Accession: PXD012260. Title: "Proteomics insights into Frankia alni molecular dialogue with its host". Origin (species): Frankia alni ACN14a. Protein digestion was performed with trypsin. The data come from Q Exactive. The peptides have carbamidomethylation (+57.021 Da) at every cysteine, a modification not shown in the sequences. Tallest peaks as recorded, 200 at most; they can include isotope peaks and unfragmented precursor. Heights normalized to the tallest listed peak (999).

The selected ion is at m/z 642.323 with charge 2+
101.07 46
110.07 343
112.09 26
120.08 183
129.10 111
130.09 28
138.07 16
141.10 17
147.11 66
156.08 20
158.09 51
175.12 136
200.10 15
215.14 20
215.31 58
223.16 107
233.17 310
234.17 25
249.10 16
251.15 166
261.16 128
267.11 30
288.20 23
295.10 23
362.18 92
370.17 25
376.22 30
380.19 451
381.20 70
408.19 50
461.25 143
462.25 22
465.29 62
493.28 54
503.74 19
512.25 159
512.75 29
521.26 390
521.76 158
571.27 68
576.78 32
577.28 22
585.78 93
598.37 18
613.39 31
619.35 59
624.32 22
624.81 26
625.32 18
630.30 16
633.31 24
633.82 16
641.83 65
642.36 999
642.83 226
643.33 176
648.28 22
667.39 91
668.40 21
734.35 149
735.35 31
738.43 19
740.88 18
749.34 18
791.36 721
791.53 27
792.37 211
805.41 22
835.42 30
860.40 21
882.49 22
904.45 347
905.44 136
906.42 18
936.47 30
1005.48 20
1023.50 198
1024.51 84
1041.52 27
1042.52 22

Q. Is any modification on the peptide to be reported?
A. Negative.

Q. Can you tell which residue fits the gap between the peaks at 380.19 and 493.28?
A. Observed difference: 113.09. Matching residue: leucine or isoleucine (L/I). Residue mass: 113.08.

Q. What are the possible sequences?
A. LEHLGGTDTAGGR
Match confidence: confident

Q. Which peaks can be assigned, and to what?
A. 175.12 [y1]; 461.25 [y5]; 734.35 [y8]; 791.36 [y9]; 904.45 [y10]; 521.26 [y11^2]; 585.78 [y12^2]; 380.19 [b3]; 493.28 [b4]; 158.09 [y1-NH3]; 1023.50 [y11-H2O]; 512.25 [y11-H2O^2]; 576.78 [y12-H2O^2]; 362.18 [b3-H2O]; 906.42 [b9-H2O]; 215.14 [a2]; 465.29 [a4]; 633.31 [parent-H2O^2]; 223.16 [internal HL-CO]; 249.10 [internal EH-H2O]; 251.15 [internal HL]; 267.11 [internal EH]; 110.07 [Imm-H]; 112.09 [Imm-R-NH3]; 381.20 [b3 iso1]; 462.25 [y5 iso1]; 512.75 [y11-H2O^2 iso1]; 521.76 [y11^2 iso1]; 577.28 [y12-H2O^2 iso1]; 735.35 [y8 iso1]; 792.37 [y9 iso1]

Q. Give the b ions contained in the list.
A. b3 and b4.

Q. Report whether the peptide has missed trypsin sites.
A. No site was missed.

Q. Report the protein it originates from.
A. Uncharacterized protein (FRAAL5545, Q0RED2), residues 157 to 169.

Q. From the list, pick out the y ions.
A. y1, y5, y8, y9, y10, y11 and y12.